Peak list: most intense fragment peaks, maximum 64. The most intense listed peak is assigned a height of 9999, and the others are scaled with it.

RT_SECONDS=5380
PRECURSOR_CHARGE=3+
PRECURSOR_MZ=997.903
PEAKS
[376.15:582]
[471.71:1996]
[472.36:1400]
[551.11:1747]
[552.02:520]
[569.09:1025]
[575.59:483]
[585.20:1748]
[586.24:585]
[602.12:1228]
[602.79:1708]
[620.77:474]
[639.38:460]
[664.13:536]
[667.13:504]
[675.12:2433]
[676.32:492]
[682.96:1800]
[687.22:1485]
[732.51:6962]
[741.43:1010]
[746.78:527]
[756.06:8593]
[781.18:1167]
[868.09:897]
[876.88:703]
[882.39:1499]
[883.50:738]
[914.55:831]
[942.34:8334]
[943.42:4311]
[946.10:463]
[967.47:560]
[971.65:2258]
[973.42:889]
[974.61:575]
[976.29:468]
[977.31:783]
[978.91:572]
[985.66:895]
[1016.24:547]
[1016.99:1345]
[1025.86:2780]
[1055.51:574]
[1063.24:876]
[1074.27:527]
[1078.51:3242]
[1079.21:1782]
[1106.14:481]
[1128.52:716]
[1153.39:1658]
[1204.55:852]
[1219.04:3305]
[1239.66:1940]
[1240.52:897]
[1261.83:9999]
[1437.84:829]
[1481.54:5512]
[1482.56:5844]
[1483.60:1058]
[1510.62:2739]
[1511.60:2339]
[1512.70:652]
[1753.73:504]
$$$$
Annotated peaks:
| m/z | ion |
|---|---|
| 756.06 | y(13)++ |
| 942.34 | y(7) |
| 732.51 | b(12)-H2O++ |
| 1482.56 | b(12) isotope |
| 1481.54 | b(12) |
| 943.42 | y(7) isotope |
| 1025.86 | b(18)++ |
| 1510.62 | y(13) |
| 1511.60 | y(13) isotope |
| 471.71 | y(7)++ |
| 1239.66 | y(10) |
| 585.20 | b(3) |
| 1153.39 | b(21)++ |
| 882.39 | b(6) |
| 687.22 | y(4) |
| 781.18 | b(5) |
| 741.43 | b(12)++ |
| 868.09 | b(15)-H2O++ |
| 1240.52 | y(10) isotope |
| 1204.55 | y(22)++ |
| 883.50 | b(6) isotope |
| 876.88 | b(15)++ |
| 586.24 | b(3) isotope |
| 376.15 | y(1) |
| 746.78 | y(13)-H2O++ |
| 1074.27 | b(19)++ |
| 1106.14 | y(20)++ |
Candidate peptides:
- [TMT6plex]-IEIPVTPTSQSVPSSPSIPGTPTLK[TMT6plex] (confidence 90%)
Mods: a TMT 6/10/11-plex tag on the N-terminus and a TMT 6/10/11-plex tag on K25
Share of listed intensity explained: 58%
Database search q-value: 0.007
Observed mass: 2990.687 Da
Residues whose order the peaks leave open: I1-I3, P4-V5, P7-V12, P13-S15, P16-I18, G20-T21, P22-L24

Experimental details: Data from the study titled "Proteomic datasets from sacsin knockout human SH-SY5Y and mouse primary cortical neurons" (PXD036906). Species sampled: Mus musculus. The peptides result from digestion with trypsin. MS2 fragmentation method: CID. Expect fragment mass errors of up to 0.5 m/z.